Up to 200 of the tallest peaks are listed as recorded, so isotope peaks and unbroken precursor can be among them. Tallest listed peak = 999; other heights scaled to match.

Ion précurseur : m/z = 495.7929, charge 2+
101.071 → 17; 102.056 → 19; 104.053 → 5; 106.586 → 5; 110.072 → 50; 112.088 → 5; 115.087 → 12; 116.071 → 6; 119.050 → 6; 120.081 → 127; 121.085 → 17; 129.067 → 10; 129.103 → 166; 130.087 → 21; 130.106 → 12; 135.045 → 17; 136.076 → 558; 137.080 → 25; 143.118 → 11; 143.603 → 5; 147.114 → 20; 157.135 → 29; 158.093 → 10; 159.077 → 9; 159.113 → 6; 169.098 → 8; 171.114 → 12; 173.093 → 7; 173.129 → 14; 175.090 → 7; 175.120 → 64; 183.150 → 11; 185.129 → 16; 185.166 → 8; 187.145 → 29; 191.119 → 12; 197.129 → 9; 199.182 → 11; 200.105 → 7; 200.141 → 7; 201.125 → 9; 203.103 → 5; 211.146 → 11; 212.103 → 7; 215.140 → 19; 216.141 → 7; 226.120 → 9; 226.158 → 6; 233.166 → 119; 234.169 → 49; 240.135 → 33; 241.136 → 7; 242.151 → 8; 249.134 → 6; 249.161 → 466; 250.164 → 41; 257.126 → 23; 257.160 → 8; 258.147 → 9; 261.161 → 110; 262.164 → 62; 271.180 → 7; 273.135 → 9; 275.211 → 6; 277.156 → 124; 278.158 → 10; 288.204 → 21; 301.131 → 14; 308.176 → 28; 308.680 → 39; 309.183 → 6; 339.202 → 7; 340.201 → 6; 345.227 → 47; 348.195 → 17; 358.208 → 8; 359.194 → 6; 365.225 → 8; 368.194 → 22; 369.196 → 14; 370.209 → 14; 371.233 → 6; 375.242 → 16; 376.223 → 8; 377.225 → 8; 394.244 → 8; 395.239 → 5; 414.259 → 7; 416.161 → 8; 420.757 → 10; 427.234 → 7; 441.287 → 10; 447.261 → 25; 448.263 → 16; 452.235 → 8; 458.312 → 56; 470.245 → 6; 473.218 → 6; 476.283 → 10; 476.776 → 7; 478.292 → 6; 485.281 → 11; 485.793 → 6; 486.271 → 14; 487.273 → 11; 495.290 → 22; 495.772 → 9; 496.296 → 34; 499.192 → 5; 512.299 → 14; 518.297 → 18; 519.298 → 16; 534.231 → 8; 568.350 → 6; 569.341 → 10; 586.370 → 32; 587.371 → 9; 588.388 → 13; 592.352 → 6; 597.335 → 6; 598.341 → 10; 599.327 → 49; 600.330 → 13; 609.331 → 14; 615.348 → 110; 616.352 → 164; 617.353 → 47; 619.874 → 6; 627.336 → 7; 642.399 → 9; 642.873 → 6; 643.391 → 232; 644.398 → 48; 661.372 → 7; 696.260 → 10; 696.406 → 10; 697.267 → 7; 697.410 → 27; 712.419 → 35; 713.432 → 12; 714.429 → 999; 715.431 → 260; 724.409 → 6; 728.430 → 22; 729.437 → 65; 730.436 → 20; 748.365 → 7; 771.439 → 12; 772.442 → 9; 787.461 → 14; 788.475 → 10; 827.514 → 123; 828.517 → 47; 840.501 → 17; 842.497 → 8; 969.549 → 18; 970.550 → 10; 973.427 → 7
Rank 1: YLAGQLGIR - 99%
Modified residues: none; Monoisotopic mass: 989.5658 Da; Explained intensity: 58%; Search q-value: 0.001; Observed mass: 989.571 Da
Fragment ions:
714.43 y7
136.08 imm. Y
249.16 a2
715.43 y7 M+1
643.39 y6
277.16 b2
827.51 y8
175.12 y1
458.31 y4
644.40 y6 M+1
345.23 y3
828.52 y8 M+1
250.16 a2 M+1
586.37 y5
157.14 internal LA-CO
137.08 imm. Y M+1
257.13 internal AGQ
288.20 y2
101.07 imm. Q
348.20 b3
185.13 internal LA
370.21 internal LAGQ
171.11 internal LG
143.12 internal LG-CO
441.29 y4-NH3
278.16 b2 M+1
569.34 y5-NH3
129.07 internal AG
158.09 y1-NH3
587.37 y5 M+1
242.15 internal QL
414.26 y8++
271.18 y2-NH3
112.09 imm. R-NH3

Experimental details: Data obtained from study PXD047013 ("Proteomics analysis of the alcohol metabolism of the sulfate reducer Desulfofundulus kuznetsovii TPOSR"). Taxon: Desulfofundulus sp. TPOSR. Sample conditions: strain: TPOSR (DSM 110707); genome: GCF_011393055.1; material: cells; treatment: lactate (20 mM) as electron donor; time: mid-exponential phase. Proteins were proteolysed with trypsin. Mass spectrometer Orbitrap Exploris 480, fragmentation HCD.